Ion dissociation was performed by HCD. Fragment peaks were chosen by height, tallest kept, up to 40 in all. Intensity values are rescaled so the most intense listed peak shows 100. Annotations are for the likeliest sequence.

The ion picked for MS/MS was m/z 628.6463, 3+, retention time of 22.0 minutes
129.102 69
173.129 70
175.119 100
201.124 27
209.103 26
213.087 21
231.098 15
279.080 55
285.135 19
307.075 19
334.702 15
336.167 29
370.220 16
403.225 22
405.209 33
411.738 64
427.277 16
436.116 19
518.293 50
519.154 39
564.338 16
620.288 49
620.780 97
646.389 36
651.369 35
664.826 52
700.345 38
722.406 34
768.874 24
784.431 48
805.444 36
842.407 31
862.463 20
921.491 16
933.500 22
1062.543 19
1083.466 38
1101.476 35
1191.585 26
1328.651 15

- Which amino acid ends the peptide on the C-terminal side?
  The residue is arginine (R).

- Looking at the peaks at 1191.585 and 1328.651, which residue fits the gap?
  Delta = 137.066; match: histidine (H) (residue mass 137.059).

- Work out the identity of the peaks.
  173.13 = a2; 175.12 = y1; 201.12 = b2; 405.21 = y3; 518.29 = y4; 646.39 = y5; 664.83 = y11 2+; 700.35 = y12 2+; 768.87 = y13 2+; 842.41 = y14 2+; 862.46 = y7; 933.50 = y8; 1062.54 = y9; 1191.59 = y10; 1328.65 = y11

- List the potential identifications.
  SLFHAHEEATDKITER (confidence 0.99)

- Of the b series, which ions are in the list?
  b2.

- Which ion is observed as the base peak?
  m/z: 175.119 | Ion: y1 | Description: the last residue (R), charge 1+